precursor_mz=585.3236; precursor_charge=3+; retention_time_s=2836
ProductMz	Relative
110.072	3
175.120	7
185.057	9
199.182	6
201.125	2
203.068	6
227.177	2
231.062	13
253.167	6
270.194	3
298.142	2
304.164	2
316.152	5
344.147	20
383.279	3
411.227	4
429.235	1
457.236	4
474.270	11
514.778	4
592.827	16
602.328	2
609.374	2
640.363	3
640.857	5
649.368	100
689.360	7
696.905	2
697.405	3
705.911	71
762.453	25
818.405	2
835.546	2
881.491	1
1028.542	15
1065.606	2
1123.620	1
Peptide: DDLIIRPLESQGIER
Confidence: 0.99
Lower-ranked matches: nothing close
Mods: none; Chemical formula: C75H128N22O26; Theoretical neutral mass: 1752.9370 Da; Error: +6.8 ppm; Cleavages seen: 11 of 14; Measured neutral mass: 1752.949 Da; Order not fixed by the main ion series: P7-L8, G12-I13
Peak labels: 175.12 [y1] | 304.16 [y2] | 474.27 [y4] | 602.33 [y5] | 689.36 [y6] | 818.41 [y7] | 1028.54 [y9] | 514.78 [y9 2+] | 592.83 [y10 2+] | 649.37 [y11 2+] | 705.91 [y12 2+] | 762.45 [y13 2+] | 231.06 [b2] | 344.15 [b3] | 457.24 [b4] | 1065.61 [b9] | 640.36 [y11-H2O 2+] | 696.91 [y12-H2O 2+] | 203.07 [a2] | 316.15 [a3] | 429.24 [a4] | 199.18 [internal-LI-CO] | 227.18 [internal-LI] | 270.19 [internal-IR] | 383.28 [internal-IIR] | 697.41 [y12-H2O 2+ isotope]

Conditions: The sample originates from Homo sapiens. How were the ions fragmented? By HCD.